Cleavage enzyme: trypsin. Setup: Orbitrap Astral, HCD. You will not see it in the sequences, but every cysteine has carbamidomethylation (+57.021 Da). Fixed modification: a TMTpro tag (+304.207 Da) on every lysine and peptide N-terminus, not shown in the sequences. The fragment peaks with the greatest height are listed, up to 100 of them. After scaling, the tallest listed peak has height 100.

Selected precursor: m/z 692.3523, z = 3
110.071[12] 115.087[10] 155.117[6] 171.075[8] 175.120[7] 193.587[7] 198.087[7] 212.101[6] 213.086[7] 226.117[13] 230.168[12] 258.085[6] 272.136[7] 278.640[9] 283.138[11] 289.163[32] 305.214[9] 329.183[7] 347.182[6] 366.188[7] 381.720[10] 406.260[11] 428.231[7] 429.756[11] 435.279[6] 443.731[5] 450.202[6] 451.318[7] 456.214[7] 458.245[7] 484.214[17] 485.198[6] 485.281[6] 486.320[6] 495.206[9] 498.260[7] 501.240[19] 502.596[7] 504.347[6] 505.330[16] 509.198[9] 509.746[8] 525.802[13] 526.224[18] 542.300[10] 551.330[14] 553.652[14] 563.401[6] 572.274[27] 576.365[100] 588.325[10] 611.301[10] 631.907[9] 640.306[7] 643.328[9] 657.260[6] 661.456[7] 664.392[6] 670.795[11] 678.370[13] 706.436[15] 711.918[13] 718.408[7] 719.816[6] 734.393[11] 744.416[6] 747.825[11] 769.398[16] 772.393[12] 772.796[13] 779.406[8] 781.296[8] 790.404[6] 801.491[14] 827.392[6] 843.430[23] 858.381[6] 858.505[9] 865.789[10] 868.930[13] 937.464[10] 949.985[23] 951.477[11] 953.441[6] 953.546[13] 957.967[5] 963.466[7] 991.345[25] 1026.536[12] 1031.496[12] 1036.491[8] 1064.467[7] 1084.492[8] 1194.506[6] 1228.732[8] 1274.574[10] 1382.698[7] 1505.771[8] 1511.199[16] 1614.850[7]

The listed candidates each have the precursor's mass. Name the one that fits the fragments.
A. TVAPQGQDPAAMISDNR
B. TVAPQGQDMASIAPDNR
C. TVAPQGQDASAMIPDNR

The answer is TVAPQGQDMASIAPDNR, option B. Tally of matched b and y ions: 8 for A, 12 for B and 9 for C.

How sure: 99%
Fragment assignments: y1 175.120, y2-NH3 272.136, PQG internal 283.138, y2 289.163, whole tag 305.214, b1 406.260, y4-NH3 484.214, y4 501.240, b2 505.330, PQGQD internal 526.224, y5 572.274, b3 576.365, PQGQDM internal 657.260, y7 772.393, b5 801.491, y8 843.430, b6 858.505, y12 1274.574